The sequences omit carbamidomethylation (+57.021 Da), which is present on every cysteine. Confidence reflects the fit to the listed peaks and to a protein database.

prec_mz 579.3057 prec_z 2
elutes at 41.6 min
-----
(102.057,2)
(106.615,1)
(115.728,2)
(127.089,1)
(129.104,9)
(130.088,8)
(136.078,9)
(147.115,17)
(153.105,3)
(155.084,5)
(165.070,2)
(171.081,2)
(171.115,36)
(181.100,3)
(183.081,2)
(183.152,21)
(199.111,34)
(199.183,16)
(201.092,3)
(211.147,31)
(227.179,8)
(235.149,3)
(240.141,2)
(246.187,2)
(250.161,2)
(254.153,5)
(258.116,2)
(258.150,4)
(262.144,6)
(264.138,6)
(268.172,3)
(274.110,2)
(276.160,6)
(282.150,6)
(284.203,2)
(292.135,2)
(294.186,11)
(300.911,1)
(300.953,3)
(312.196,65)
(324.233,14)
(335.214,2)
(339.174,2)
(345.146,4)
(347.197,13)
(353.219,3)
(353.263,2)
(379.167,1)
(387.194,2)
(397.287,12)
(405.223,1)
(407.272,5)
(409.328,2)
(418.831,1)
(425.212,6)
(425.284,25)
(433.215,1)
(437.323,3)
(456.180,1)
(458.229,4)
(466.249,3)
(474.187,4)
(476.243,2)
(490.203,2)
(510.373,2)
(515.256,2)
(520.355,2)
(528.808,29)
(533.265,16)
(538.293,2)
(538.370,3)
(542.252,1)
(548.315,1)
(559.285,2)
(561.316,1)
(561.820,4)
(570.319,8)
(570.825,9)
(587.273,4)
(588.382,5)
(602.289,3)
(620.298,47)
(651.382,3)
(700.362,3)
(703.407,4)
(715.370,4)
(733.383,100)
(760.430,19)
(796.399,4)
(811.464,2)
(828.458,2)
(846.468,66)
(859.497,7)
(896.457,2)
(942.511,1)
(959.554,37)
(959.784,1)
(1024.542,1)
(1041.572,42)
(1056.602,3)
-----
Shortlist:
#1 QSYQLIYDK | confident
Modifications: none
Formula: C53H80N12O17
Precursor error: +17.6 ppm
Matched intensity: 24%
Precursor neutral mass: 1156.597 Da
Order not shown by the fragments: Q1-S2
Peak annotations: 129.104: y1-H2O, 130.088: y1-NH3, 136.078: immonium Y, 147.115: y1, 262.144: y2, 379.167: b3, 425.212: y3, 490.203: b4-NH3, 538.293: y4, 602.289: b5-H2O, 620.298: b5, 651.382: y5, 715.370: b6-H2O, 733.383: b6, 896.457: b7, 942.511: y7

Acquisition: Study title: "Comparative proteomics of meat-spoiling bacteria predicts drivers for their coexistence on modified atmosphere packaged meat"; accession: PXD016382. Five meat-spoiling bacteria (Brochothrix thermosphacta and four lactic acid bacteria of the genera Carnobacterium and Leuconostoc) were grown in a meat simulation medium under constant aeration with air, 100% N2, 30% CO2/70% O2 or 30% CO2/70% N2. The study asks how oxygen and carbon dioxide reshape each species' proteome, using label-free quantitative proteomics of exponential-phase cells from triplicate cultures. Sample conditions: material: bacterial cells; medium: meat simulation medium; time: exponential growth phase. Protease used: trypsin. MS2 spectra: HCD, acquired on Q Exactive HF-X.